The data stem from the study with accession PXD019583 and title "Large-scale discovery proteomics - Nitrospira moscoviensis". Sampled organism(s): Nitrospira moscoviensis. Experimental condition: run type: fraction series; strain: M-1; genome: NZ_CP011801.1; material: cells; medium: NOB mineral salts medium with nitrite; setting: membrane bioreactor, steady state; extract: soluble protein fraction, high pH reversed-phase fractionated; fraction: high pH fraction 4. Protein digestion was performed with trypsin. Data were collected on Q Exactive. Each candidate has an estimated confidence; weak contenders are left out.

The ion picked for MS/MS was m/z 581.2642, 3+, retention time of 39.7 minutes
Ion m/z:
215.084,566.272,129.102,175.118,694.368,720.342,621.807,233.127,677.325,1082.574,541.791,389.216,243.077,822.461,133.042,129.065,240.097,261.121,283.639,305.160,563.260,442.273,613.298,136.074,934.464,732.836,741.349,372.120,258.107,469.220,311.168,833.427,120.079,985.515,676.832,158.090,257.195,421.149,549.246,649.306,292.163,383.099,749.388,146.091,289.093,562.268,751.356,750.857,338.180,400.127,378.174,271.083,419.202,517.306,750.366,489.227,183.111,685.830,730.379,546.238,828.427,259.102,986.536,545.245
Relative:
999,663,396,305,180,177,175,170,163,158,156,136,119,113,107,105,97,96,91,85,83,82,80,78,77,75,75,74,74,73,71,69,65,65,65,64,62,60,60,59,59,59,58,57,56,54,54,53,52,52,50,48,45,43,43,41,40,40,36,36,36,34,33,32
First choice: C[Pyro-carbamidomethyl]VEQC[Carbamidomethyl]PYKKPMYR, 75%
Measured neutral mass: 1740.771 Da
Interpreted peaks:
175.118: y1
338.180: y2
469.220: y3
566.272: y4
283.639: y4++
694.368: y5
822.461: y6
985.515: y7
1082.574: y8
541.791: y8++
621.807: y9++
685.830: y10++
243.077: b2
372.120: b3
158.090: y1-NH3
549.246: y4-NH3
613.298: y9-NH3++
677.325: y10-NH3++
741.349: y11-H2O++
215.084: a2
233.127: internal PY-CO
240.097: internal EQ-H2O
257.195: internal KK
258.107: internal EQ
261.121: internal PY
289.093: internal QC[Carbamidomethyl]
292.163: internal YK
389.216: internal PYK
421.149: internal C[Carbamidomethyl]PY
517.306: internal PYKK
133.042: immonium C(cam)
136.074: immonium Y